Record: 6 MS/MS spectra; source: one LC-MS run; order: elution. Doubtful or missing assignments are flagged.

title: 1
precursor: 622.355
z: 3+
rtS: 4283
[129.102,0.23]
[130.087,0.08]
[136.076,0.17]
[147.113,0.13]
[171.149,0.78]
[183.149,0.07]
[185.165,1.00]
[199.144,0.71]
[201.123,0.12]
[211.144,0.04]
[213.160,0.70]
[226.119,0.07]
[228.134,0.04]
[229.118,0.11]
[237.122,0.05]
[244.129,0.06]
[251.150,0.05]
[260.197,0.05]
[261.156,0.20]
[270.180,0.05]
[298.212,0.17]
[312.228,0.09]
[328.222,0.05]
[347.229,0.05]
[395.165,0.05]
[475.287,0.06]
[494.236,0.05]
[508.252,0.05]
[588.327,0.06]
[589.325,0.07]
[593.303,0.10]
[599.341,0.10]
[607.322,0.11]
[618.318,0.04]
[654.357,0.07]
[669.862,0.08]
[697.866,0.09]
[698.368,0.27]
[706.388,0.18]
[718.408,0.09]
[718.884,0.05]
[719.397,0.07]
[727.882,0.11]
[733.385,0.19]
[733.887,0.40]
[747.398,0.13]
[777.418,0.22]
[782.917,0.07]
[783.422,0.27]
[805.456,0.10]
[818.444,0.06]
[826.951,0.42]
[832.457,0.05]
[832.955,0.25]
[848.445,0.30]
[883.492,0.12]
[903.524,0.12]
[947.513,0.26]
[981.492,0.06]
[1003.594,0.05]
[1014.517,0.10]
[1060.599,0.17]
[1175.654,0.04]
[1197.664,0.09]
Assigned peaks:
147.11: y1
261.16: y2
475.29: y4
589.33: y5
747.40: y7
848.45: y8
947.51: y9
1060.60: y10
1197.66: y11
727.88: y13++
777.42: y14++
826.95: y15++
883.49: y16++
213.16: b2
312.23: b3
805.46: b7
129.10: y1-H2O
130.09: y1-NH3
244.13: y2-NH3
654.36: y12-H2O++
718.88: y13-H2O++
818.44: y15-NH3++
185.17: a2
171.15: int. VV-CO
199.14: int. VV
201.12: int. VT
228.13: int. LN
229.12: int. VE
251.15: int. HL
395.17: int. EQH
494.24: int. VEQH
508.25: int. EQHL
Top hit: VLVVEQHLVTGTNTLNK
Probability correct: 0.75
Other candidates: something else (confidence 0.25)
Observed mass: 1864.043 Da

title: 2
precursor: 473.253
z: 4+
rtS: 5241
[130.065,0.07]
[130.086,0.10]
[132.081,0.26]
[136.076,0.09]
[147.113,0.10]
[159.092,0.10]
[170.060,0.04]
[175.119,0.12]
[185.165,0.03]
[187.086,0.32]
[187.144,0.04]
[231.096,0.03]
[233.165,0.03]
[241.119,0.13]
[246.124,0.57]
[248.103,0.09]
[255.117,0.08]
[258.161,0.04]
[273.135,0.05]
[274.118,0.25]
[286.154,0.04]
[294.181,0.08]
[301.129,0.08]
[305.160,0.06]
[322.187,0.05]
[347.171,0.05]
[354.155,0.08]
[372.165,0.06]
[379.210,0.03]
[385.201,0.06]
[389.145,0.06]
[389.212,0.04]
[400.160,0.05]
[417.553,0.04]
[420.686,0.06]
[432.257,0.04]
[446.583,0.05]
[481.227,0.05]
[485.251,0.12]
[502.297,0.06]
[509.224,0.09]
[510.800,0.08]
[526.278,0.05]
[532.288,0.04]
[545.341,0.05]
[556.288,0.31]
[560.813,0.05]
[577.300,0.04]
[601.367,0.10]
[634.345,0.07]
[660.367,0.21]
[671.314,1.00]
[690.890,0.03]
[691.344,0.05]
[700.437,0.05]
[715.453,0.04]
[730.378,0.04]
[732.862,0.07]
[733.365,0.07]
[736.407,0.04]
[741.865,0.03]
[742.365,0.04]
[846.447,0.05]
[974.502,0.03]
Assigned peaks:
147.11: y1
294.18: y2
736.41: y6
560.81: y9++
634.35: y10++
690.89: y11++
301.13: b2
372.17: b3
509.22: b4
255.12: b4++
577.30: b9++
385.20: b9+++
417.55: b10+++
691.34: b11++
741.87: b12++
130.09: y1-NH3
354.16: b3-H2O
732.86: b12-H2O++
733.37: b12-NH3++
273.14: a2
481.23: a4
322.19: int. AHL
485.25: int. YAHL
532.29: int. FIRD
136.08: imm. Y
742.37: b12++ isotope
Top hit: HYAHLFIRDPMTLFK picked at isotope +1
Probability correct: 0.99
Other candidates: none
Formula: C90H133N23O20S | Observed mass: 1888.983 Da (M+1 peak)

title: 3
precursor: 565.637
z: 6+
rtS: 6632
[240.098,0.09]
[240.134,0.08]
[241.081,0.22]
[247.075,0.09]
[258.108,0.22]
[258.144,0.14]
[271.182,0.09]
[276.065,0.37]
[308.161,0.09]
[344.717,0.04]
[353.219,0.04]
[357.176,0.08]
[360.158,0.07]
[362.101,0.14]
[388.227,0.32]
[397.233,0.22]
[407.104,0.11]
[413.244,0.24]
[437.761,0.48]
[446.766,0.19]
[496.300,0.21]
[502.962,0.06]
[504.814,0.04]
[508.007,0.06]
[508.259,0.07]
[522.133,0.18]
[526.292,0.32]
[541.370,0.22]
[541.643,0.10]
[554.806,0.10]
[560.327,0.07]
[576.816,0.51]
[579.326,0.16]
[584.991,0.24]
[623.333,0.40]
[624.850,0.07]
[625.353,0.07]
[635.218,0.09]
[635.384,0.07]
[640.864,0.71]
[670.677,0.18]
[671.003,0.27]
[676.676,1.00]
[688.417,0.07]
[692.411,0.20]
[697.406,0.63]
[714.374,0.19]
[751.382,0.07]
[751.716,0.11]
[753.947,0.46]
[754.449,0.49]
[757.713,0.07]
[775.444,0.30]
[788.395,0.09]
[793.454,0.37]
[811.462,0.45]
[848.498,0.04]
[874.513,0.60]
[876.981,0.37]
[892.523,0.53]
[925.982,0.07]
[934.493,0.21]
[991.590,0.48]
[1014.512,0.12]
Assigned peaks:
271.18: y4++
344.72: y5++
413.24: y6++
526.29: y8++
576.82: y9++
640.86: y10++
697.41: y11++
753.95: y12++
502.96: y12+++
811.46: y13++
876.98: y14++
584.99: y14+++
934.49: y15++
623.33: y15+++
1014.51: y16++
676.68: y16+++
714.37: y17+++
258.14: b2
579.33: b5
692.41: b6
793.45: b7
397.23: b7++
892.52: b8
446.77: b8++
991.59: b9
496.30: b9++
560.33: b10++
624.85: b11++
925.98: y15-NH3++
240.13: b2-H2O
353.22: b3-H2O
775.44: b7-H2O
388.23: b7-H2O++
874.51: b8-H2O
437.76: b8-H2O++
240.10: int. QE-H2O
247.08: int. DM
258.11: int. QE
276.07: int. C(cam)D
357.18: int. VQE
360.16: int. MDL
362.10: int. DMD
407.10: int. C(cam)DM
522.13: int. C(cam)DMD
625.35: b11++ isotope
754.45: y12++ isotope
Top hit: (cam)-VTLAHLTVVQELC(cam)DMDLLKTPEHFPIRR
Probability correct: 0.65
Other candidates: something else (confidence 0.35)
Observed mass: 3387.778 Da

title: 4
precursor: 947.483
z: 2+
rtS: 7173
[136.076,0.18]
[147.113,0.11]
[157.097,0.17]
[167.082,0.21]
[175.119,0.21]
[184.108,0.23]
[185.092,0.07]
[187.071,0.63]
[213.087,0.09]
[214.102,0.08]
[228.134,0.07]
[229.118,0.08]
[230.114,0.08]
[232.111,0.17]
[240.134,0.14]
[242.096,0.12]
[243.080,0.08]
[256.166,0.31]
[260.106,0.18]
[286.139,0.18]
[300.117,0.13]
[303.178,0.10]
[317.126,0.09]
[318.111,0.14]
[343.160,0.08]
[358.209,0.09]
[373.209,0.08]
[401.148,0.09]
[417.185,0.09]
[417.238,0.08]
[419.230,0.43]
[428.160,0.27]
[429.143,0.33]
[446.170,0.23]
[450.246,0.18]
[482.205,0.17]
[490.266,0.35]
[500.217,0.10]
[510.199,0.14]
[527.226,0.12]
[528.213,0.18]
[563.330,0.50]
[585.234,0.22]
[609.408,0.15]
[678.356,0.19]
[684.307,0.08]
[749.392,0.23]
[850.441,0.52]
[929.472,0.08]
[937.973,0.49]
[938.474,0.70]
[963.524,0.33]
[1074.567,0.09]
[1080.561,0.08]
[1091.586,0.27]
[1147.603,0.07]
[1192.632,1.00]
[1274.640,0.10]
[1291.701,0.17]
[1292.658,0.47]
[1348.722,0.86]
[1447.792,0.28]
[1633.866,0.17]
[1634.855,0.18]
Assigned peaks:
175.12: y1
303.18: y2
450.25: y3
563.33: y4
678.36: y5
749.39: y6
850.44: y7
963.52: y8
1091.59: y9
1192.63: y10
1291.70: y11
1348.72: y12
1447.79: y13
1633.87: y15
260.11: b2
317.13: b3
446.17: b4
1074.57: y9-NH3
242.10: b2-H2O
243.08: b2-NH3
428.16: b4-H2O
429.14: b4-NH3
527.23: b5-H2O
528.21: b5-NH3
585.23: b6-NH3
684.31: b7-NH3
232.11: a2
937.97: precursor-H2O++
938.47: precursor-NH3++
157.10: int. VG
187.07: int. GE
229.12: int. EV
230.11: int. TQ
256.17: int. VGV
286.14: int. GEV
318.11: int. MGE
343.16: int. GEVG
Top hit: QMGEVGVTQLTADLFQR picked at isotope +1
Probability correct: 0.99
Other candidates: none
Formula: C81H133N23O27S | Protein's organism: Nematostella vectensis | Observed mass: 1892.951 Da (M+1 peak)

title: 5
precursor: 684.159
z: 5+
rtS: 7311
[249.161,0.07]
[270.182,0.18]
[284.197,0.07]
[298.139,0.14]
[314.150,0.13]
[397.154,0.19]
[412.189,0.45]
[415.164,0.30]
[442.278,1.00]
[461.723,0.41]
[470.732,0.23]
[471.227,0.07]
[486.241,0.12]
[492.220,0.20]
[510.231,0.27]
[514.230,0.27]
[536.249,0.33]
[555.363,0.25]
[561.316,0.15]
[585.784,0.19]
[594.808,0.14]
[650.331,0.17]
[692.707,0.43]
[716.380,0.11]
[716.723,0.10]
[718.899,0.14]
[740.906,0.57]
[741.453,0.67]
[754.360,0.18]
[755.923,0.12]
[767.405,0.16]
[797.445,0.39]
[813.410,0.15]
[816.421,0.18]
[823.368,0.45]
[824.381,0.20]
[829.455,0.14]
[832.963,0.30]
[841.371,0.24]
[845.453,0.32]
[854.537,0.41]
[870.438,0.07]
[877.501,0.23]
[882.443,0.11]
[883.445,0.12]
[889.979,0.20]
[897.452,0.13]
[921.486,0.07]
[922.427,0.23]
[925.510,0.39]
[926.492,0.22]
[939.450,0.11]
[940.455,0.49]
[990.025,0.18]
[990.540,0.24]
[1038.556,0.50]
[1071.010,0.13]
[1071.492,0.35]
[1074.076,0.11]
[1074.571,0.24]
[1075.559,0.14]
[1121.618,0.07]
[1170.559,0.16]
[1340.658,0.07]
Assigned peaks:
442.28: y4
555.36: y5
740.91: y14++
797.45: y15++
832.96: y16++
889.98: y17++
925.51: y18++
990.03: y19++
1038.56: y20++
692.71: y20+++
1074.08: y21++
716.38: y21+++
510.23: b5
754.36: b7
841.37: b8
940.46: b9
470.73: b9++
1071.49: b10
536.25: b10++
1170.56: b11
585.78: b11++
1340.66: b13
492.22: b5-H2O
823.37: b8-H2O
412.19: b8-H2O++
922.43: b9-H2O
461.72: b9-H2O++
270.18: int. VVA
298.14: int. APE
1074.57: y21++ isotope
Top hit: HIDGSPFSVMVVAPEANAIGRPC(cam)GVGLEIPGLR picked at isotope +1
Probability correct: 0.99
Other candidates: none
Formula: C150H243N43O44S2 | Protein's organism: Nematostella vectensis | Observed mass: 3415.759 Da (M+1 peak)

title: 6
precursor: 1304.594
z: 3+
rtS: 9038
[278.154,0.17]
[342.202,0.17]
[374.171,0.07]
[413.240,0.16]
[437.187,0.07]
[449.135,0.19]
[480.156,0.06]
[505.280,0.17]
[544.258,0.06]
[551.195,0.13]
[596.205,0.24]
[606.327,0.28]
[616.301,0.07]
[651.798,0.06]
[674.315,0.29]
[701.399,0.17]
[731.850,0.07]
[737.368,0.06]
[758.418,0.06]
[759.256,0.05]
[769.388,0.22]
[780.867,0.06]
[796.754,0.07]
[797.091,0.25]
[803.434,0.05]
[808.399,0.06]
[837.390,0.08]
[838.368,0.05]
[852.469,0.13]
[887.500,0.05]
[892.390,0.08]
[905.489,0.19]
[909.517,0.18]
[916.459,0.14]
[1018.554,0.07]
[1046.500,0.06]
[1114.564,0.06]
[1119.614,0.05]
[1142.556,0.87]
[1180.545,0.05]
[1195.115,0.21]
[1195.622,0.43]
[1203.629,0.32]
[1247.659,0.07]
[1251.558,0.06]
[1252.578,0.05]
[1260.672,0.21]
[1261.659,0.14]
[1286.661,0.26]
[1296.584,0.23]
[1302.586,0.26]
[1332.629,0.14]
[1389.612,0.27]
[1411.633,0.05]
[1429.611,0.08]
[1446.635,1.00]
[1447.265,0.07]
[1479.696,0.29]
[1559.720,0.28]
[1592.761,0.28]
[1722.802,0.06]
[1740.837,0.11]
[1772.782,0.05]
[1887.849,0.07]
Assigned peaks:
278.15: y2
505.28: y4
606.33: y5
769.39: y6
916.46: y7
1142.56: y9
1302.59: y10
651.80: y10++
1389.61: y11
1446.64: y12
1559.72: y13
1722.80: y14
342.20: b3
413.24: b4
892.39: b8
616.30: b11++
1332.63: b12
1479.70: b13
1592.76: b14
1429.61: y12-NH3
1252.58: b22-NH3++
374.17: int. PEF
449.14: int. SDMD
480.16: int. C(cam)GFD
701.40: int. PNKTFI
Top hit: DIIAC(cam)GFDPNKTFIFSDMDYIGSC(cam)PEFYTNIMK picked at isotope +2
Probability correct: 0.99
Other candidates: none
Formula: C176H257N39O54S4 | Protein's organism: Nematostella vectensis | Observed mass: 3910.760 Da (M+2 peak)

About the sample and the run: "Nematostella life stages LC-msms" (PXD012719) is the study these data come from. Sample: Nematostella vectensis. The protein sample was treated with trypsin for digestion. Instrument = Q Exactive; fragmentation = HCD.